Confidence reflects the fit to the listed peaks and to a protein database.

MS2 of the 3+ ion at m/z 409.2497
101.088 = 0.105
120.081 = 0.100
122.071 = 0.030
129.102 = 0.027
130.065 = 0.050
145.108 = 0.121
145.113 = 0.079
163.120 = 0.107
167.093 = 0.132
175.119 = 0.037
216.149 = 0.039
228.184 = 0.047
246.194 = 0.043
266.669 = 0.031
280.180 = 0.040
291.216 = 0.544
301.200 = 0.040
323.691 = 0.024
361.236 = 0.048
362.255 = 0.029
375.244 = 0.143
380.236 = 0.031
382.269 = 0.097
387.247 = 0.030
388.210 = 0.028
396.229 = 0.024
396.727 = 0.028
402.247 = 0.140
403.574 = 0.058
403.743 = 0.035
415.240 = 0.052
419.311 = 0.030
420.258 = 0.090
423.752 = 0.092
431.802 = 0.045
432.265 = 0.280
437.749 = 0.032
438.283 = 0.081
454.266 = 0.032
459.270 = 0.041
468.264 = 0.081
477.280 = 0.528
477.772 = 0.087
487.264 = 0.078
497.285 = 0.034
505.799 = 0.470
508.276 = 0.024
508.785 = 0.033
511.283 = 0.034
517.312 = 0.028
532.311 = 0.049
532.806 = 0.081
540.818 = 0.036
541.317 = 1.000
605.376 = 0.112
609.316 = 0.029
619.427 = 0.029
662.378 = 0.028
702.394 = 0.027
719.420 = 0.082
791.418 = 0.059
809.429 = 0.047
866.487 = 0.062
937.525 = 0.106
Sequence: [+144.1021]-AFNK[+144.1021]GEK[+144.1021] (confident)
Mods: an iTRAQ 4-plex tag on the N-terminus, an iTRAQ 4-plex tag on K4 and an iTRAQ 4-plex tag on K7 | Molecular formula: C47[13C]9H92N13[15N]3O14 | Monoisotopic mass: 1224.7192 Da | Mass error: +6.6 ppm | Explained intensity: 44% | Backbone bonds with an ion: 6 of 6 | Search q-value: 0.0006 | Taxon: Homo sapiens | Precursor neutral mass: 1224.727 Da | Order not fixed by the main ion series: none
Identified fragments:
y1: 291.216
y3: 477.280
y6++: 505.799
y5++: 432.265
y4++: 375.244
y2-H2O: 402.247
immonium F: 120.081
y5-NH3++: 423.752
y2: 420.258
b6++: 468.264
p-NH3+++: 403.574
y3-H2O: 459.270
b1: 216.149
b5++: 403.743
y6-NH3++: 497.285
int(NK[+144.1021]): 387.247

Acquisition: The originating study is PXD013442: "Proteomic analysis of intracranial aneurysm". Sampled organism(s): Homo sapiens. Conditions of this sample: material: brain vessel tissue; groups in itraq mix: control and three intracranial aneurysm subgroups (pooled). Proteins were proteolysed with trypsin. Data were collected with HCD fragmentation on LTQ Orbitrap.